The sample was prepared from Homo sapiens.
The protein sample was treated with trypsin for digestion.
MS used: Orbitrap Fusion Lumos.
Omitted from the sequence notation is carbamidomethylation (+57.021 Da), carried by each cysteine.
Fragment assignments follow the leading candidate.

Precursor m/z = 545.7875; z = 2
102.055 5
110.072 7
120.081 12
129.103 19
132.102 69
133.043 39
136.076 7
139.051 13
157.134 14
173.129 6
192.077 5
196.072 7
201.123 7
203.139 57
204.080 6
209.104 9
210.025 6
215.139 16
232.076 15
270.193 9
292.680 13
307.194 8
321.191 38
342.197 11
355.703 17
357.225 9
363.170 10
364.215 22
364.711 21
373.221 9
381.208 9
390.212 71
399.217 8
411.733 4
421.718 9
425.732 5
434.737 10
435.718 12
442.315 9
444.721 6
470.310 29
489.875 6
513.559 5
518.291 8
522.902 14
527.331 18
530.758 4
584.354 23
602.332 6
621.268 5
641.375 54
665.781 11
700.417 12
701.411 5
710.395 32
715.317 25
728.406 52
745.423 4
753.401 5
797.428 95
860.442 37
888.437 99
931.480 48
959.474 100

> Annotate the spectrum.
132.102 is y(1), 203.139 is y(2), 363.170 is y(3), 621.268 is y(7), 270.193 is b(2), 357.225 is b(3), 470.310 is b(4), 527.331 is b(5), 584.354 is b(6), 292.680 is b(6)^2, 641.375 is b(7), 321.191 is b(7)^2, 728.406 is b(8), 364.711 is b(8)^2, 888.437 is b(9), 444.721 is b(9)^2, 959.474 is b(10), 710.395 is b(8)-H2O, 355.703 is b(8)-H2O^2, 435.718 is b(9)-H2O^2, 442.315 is a(4), 860.442 is a(9), 931.480 is a(10), 173.129 is int. IS-CO, 201.123 is int. IS, 204.080 is int. CA-CO, 232.076 is int. CA, 133.043 is imm(C(cam))

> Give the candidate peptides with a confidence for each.
RISIGGGSCAI (almost certain, 99%)

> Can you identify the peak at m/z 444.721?
m/z 444.721 is identified as b(9)^2, representing the first 9 residues (RISIGGGSC), charge 2+.

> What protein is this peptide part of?
Keratin, type II cytoskeletal 6A (KRT6A, P02538), residues 69 to 79 (not unique: other genes encoding it, 2).

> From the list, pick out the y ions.
y1, y2, y3 and y7.